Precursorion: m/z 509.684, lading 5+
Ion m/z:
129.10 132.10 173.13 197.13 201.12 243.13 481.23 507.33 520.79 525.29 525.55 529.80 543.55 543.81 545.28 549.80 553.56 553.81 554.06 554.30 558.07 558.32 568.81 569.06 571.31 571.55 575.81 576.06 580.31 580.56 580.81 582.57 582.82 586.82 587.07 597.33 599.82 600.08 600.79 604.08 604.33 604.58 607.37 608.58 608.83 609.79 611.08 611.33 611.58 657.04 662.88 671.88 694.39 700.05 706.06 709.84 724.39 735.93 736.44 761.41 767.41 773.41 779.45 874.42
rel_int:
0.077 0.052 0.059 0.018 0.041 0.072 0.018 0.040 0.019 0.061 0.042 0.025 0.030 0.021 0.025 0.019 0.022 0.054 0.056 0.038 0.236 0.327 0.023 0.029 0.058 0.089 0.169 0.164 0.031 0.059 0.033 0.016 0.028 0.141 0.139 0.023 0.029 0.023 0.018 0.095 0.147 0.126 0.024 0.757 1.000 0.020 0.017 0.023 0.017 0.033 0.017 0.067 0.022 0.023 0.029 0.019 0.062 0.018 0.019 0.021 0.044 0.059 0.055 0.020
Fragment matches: y(1) 132.10, y(8)^2 507.33, y(10)^2 607.37, y(11)^2 671.88, y(12)^2 735.93, y(13)^2 779.45, y(17)^3 706.06, b(2) 201.12, y(2)-H2O 243.13, y(11)-H2O^2 662.88, a(2) 173.13, y(12)^2+i 736.44
Best candidate: ISDIRNC(cam)KSKEAEIKRINKEL, probability 90%
Cleavages seen: 8 of 20; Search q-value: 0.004; Stretches of unproven order: I1-S2, D3-I4, R5-K8, A12-E13, I14-E20

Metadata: This one is from Homo sapiens. The sample: material: prefrontal cortex, sarkosyl-insoluble filament extract; clinical group: FTLD-TDP type C; extract: sarkosyl-insoluble, chymotrypsin digest; fraction: 4. Digest: chymotrypsin. Setup: Q Exactive Plus, HCD.